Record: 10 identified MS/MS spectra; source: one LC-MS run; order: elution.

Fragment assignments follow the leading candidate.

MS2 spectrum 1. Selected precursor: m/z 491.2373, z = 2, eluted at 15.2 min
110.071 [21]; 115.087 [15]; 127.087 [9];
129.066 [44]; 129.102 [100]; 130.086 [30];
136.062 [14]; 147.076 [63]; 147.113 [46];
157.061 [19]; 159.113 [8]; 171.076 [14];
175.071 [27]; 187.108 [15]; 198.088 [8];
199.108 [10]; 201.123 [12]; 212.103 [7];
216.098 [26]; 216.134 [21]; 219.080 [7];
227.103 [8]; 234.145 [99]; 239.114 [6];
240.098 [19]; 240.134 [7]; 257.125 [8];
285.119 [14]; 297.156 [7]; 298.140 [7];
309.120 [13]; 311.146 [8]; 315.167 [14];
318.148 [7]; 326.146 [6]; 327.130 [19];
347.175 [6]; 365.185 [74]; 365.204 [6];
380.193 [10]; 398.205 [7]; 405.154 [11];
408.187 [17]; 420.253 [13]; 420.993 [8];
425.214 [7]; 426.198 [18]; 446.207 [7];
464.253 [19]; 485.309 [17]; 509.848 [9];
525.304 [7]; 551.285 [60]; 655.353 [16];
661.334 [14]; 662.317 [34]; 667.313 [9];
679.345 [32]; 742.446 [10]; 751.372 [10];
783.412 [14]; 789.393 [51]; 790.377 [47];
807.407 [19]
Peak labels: 147.11 y1; 234.15 y2; 365.19 y3; 464.25 y4; 551.29 y5; 679.35 y6; 807.41 y7; 175.07 b2; 129.10 y1-H2O; 130.09 y1-NH3; 216.13 y2-H2O; 347.18 y3-H2O; 661.33 y6-H2O; 662.32 y6-NH3; 789.39 y7-H2O; 790.38 y7-NH3; 157.06 b2-H2O; 285.12 b3-H2O; 147.08 a2; 159.11 internal-SV-CO; 187.11 internal-SV; 198.09 internal-SQ-H2O; 216.10 internal-SQ; 219.08 internal-MS; 257.13 internal-QQ; 297.16 internal-QSV-H2O; 315.17 internal-QSV; 318.15 internal-SVM; 446.21 internal-QSVM
Best candidate: SSQQSVMSK
Posterior probability: 0.99

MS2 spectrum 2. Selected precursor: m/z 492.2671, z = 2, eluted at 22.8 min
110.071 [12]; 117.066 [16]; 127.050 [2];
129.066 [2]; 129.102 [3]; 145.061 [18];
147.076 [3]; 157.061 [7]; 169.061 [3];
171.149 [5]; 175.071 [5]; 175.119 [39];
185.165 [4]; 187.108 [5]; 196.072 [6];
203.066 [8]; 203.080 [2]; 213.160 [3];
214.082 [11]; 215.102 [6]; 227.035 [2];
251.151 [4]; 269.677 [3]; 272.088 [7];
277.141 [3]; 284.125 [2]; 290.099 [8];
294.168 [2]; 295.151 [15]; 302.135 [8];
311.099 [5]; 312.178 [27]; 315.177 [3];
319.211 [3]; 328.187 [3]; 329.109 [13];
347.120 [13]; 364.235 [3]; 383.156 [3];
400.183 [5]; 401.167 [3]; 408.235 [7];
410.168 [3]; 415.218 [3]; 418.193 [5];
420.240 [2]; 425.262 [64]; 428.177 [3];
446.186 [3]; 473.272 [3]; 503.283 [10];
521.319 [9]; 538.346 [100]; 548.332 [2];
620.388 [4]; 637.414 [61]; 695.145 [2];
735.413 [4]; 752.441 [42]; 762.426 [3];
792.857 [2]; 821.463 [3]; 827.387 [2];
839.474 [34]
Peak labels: 175.12 y1; 312.18 y2; 425.26 y3; 538.35 y4; 269.68 y4++; 637.41 y5; 319.21 y5++; 752.44 y6; 839.47 y7; 420.24 y7++; 145.06 b2; 347.12 b4; 446.19 b5; 294.17 y2-H2O; 295.15 y2-NH3; 408.24 y3-NH3; 521.32 y4-NH3; 620.39 y5-NH3; 735.41 y6-NH3; 821.46 y7-H2O; 127.05 b2-H2O; 214.08 b3-H2O; 329.11 b4-H2O; 428.18 b5-H2O; 117.07 a2; 418.19 a5; 147.08 internal-SS-CO; 157.06 internal-SS-H2O; 175.07 internal-SS; 185.17 internal-VI-CO; 187.11 internal-DV-CO; 203.07 internal-SD; 213.16 internal-VI; 215.10 internal-DV; 251.15 internal-IH; 272.09 internal-SSD-H2O; 284.13 internal-SDV-H2O; 290.10 internal-SSD; 302.14 internal-SDV; 328.19 internal-DVI; 364.24 internal-IIH; 415.22 internal-SDVI; 110.07 immonium H
Best candidate: GSSDVIIHR
Posterior probability: 0.99

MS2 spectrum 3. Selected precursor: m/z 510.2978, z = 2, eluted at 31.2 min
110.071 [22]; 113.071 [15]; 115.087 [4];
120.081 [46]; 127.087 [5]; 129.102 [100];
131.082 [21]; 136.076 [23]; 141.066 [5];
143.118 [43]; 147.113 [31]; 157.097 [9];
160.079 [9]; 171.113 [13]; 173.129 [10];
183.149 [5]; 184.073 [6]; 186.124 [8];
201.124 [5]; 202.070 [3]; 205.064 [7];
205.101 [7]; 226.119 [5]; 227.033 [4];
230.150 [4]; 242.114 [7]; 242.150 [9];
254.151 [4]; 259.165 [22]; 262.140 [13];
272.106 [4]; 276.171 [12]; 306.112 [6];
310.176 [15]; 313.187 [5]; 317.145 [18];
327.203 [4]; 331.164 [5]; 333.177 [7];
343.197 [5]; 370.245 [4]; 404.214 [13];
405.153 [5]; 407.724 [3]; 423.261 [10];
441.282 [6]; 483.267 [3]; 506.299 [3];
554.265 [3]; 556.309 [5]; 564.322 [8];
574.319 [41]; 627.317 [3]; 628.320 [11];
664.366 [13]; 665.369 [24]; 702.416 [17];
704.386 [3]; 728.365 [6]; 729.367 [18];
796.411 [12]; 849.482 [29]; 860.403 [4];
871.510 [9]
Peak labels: 147.11 y1; 262.14 y2; 333.18 y3; 404.21 y4; 574.32 y6; 702.42 y7; 849.48 y8; 171.11 b2; 129.10 y1-H2O; 556.31 y6-H2O; 343.20 y7-NH3++; 143.12 a2; 242.15 internal-GIA; 313.19 internal-GIAA; 370.25 internal-KGIA; 120.08 immonium F
Best candidate: AVFKGIAADK
Posterior probability: 0.99

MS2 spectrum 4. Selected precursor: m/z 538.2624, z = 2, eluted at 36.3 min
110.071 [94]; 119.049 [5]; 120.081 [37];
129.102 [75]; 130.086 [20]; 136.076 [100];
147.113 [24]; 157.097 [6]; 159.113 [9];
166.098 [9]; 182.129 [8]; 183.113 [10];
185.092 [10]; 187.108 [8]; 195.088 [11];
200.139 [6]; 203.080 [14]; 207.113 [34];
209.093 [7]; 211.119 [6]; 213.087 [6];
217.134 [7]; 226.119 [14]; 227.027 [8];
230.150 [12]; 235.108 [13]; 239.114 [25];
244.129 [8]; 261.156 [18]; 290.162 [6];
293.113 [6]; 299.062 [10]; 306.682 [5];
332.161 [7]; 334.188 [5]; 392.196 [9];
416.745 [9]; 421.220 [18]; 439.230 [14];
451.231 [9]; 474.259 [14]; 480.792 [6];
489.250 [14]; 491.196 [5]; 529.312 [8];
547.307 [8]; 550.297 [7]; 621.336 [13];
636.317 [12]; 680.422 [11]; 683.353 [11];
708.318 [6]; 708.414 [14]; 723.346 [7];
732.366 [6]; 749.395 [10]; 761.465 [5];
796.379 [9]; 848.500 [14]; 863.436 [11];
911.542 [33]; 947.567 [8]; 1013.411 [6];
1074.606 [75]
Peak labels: 451.23 y3; 550.30 y4; 621.34 y5; 749.40 y6; 863.44 y7; 213.09 b2; 732.37 y6-NH3; 185.09 a2; 120.08 immonium F
Best candidate: DPNQAVREF
Posterior probability: 0.90

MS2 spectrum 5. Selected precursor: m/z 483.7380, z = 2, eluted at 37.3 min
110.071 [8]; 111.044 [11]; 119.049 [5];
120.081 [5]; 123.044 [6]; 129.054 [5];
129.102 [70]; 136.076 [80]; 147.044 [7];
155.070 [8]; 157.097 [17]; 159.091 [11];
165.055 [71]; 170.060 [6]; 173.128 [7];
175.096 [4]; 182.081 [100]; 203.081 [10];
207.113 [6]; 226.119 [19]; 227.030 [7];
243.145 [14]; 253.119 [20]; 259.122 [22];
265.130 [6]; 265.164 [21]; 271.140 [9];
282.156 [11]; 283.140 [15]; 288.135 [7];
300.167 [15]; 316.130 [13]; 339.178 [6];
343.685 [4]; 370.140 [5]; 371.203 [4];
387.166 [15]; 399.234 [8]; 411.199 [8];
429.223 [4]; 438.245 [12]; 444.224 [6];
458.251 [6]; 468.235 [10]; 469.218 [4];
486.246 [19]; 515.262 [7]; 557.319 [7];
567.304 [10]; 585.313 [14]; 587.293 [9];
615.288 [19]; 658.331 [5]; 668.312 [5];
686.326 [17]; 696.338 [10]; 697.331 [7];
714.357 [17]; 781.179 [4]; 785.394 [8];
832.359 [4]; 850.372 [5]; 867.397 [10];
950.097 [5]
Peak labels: 182.08 y1; 253.12 y2; 696.34 y5; 867.40 y7; 157.10 b2; 271.14 b3; 399.23 b4; 585.31 b5; 714.36 b6; 785.39 b7; 850.37 y7-NH3; 567.30 b5-H2O; 697.33 b6-NH3; 129.10 a2; 243.15 a3; 557.32 a5; 288.14 internal-WE-CO; 300.17 internal-GNK; 316.13 internal-WE; 387.17 internal-WEA; 429.22 internal-NKW; 444.22 internal-KWE; 486.25 internal-GNKW; 515.26 internal-KWEA; 136.08 immonium Y; 159.09 immonium W
Best candidate: VGNKWEAY
Posterior probability: 0.99

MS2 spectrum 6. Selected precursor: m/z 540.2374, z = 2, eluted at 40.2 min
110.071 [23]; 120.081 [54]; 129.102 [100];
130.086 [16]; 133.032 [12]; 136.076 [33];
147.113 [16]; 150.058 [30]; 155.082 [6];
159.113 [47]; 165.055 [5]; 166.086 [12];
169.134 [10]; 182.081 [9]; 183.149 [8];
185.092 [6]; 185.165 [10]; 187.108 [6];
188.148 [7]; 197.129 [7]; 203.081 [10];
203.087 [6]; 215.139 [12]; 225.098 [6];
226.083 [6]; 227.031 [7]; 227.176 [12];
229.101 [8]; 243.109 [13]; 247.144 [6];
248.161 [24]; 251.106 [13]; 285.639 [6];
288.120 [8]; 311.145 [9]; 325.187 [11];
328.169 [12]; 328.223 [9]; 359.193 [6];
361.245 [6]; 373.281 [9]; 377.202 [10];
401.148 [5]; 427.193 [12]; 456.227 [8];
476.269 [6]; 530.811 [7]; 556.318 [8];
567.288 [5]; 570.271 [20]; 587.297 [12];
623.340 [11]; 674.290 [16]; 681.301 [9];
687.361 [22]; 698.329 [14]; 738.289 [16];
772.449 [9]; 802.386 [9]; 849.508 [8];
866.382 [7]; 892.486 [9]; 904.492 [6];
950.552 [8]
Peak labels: 150.06 y1; 251.11 y2; 229.10 b2; 328.17 b3; 456.23 b4; 570.27 b5; 698.33 b6; 681.30 b6-NH3
Best candidate: MPVQNQMTM
Posterior probability: 0.90
Probable co-eluting peptide: KTIIFVETK, charge 2, m/z 539.83; its peaks: 147.11 y1; 248.16 y2; 377.20 y3; 476.27 y4; 623.34 y5; 849.51 y7; 950.55 y8

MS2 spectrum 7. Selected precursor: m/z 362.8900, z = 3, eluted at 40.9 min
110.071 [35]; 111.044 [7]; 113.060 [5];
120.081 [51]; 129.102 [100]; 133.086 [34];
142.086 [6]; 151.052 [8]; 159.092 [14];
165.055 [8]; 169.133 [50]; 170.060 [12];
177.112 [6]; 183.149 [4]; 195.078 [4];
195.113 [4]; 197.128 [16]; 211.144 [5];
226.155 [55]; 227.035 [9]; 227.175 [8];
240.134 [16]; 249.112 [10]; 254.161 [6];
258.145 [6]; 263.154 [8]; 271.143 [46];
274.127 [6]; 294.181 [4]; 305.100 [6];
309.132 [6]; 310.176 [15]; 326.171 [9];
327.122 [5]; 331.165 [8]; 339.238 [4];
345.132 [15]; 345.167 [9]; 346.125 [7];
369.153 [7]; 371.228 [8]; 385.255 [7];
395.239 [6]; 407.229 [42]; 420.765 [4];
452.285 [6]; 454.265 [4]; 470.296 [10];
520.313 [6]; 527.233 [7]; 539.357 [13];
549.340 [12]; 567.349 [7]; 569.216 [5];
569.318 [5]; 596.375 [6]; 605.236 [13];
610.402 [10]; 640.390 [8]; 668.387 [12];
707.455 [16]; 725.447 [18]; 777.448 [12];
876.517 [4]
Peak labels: 310.18 y2; 407.23 y3; 520.31 y4; 777.45 y6; 876.52 y7; 211.14 b2; 567.35 b5; 549.34 b5-H2O; 183.15 a2; 539.36 a5
Best candidate: LPVEKLPKY
Posterior probability: 0.90

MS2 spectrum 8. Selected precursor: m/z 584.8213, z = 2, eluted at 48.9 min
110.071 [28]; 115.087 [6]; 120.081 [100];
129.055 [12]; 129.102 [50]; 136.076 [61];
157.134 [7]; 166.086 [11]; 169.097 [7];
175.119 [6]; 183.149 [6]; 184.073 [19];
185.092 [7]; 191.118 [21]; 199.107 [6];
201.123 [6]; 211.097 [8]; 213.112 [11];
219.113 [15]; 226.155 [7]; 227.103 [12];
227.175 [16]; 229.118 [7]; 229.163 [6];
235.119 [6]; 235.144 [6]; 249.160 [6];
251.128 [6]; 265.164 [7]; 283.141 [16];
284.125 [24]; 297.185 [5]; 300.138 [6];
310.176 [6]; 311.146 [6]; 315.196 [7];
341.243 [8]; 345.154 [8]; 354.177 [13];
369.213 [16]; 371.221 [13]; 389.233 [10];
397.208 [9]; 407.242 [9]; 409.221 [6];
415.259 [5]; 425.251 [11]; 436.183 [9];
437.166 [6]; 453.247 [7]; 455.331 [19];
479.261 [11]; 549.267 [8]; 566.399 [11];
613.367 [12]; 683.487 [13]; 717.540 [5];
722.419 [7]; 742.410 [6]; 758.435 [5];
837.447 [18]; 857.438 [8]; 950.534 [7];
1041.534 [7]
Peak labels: 310.18 y2; 722.42 y6; 837.45 y7; 950.53 y8; 219.11 b2; 191.12 a2; 120.08 immonium F; 136.08 immonium Y
Best candidate: FAIDLNGKKY
Posterior probability: 0.90

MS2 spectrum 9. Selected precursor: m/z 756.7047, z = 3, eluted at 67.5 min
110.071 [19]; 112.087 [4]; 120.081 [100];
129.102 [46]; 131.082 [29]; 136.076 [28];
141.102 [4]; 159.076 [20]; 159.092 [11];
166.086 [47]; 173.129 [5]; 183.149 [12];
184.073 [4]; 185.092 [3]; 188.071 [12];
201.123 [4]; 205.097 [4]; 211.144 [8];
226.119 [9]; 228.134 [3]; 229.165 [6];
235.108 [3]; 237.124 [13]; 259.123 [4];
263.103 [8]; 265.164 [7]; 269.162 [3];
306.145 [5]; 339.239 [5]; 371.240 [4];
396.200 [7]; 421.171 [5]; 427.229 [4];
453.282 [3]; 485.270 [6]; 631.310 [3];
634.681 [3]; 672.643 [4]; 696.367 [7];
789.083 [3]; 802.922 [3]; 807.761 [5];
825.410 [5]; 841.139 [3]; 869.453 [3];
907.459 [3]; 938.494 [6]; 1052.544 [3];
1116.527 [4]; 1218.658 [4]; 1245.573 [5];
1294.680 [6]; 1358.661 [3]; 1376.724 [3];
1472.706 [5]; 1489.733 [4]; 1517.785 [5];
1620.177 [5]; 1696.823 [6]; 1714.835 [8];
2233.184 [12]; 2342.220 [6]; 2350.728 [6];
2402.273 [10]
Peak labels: 166.09 y1; 237.12 y2; 159.08 b2; 306.15 b3; 421.17 b4; 631.31 b6; 1116.53 b10; 1245.57 b11; 1358.66 b12; 1472.71 b13; 1714.84 b15; 907.46 b16++; 1696.82 b15-H2O; 131.08 a2; 183.15 internal-PL-CO; 211.14 internal-PL; 228.13 internal-IN; 235.11 internal-FD-CO; 263.10 internal-FD; 339.24 internal-PLK; 453.28 internal-PLKN; 485.27 internal-EINK; 696.37 internal-PLKNQD; 120.08 immonium F
Best candidate: SAFDPLKNQDEINKNVMSAF
Posterior probability: 0.99

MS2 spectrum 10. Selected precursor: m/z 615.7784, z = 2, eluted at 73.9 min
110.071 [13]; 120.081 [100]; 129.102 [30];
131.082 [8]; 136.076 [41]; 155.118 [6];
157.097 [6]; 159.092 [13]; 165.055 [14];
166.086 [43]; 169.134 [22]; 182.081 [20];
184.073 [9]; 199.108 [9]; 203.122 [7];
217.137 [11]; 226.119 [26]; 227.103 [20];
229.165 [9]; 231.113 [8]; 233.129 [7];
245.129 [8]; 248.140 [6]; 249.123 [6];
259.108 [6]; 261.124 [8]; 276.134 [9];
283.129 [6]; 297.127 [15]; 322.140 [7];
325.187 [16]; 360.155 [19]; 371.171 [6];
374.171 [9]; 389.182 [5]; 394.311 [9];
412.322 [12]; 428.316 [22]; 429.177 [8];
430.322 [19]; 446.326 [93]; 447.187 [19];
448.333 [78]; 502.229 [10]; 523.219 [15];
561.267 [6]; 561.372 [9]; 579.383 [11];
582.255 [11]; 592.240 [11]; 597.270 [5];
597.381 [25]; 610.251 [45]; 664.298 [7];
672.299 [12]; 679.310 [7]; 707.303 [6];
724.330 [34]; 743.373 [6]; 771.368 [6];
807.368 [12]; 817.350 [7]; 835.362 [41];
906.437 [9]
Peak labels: 166.09 y1; 297.13 y2; 261.12 b2; 523.22 b4; 610.25 b5; 707.30 b6; 835.36 b7; 592.24 b5-H2O; 817.35 b7-H2O; 233.13 a2; 582.26 a5; 679.31 a6; 807.37 a7; 325.19 internal-PQV; 360.16 internal-PFD; 447.19 internal-PFDS; 672.30 internal-PFDSPQ; 120.08 immonium F; 136.08 immonium Y
Best candidate: YPFDSPQVMF
Posterior probability: 0.99

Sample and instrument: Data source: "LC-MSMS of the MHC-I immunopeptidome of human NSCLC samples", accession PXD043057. Origin (species): Homo sapiens. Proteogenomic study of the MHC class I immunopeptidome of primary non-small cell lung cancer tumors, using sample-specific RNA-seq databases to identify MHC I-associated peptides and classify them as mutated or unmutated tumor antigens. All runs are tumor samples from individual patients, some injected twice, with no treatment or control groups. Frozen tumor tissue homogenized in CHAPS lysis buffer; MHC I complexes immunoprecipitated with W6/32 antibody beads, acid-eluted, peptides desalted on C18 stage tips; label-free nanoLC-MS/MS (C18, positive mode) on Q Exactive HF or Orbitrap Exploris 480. Sample conditions: material: lung tumor tissue; clinical group: non-small cell lung carcinoma; extract: MHC class I immunoprecipitation (W6/32), eluted peptides. The peptides were analyzed without enzymatic digestion.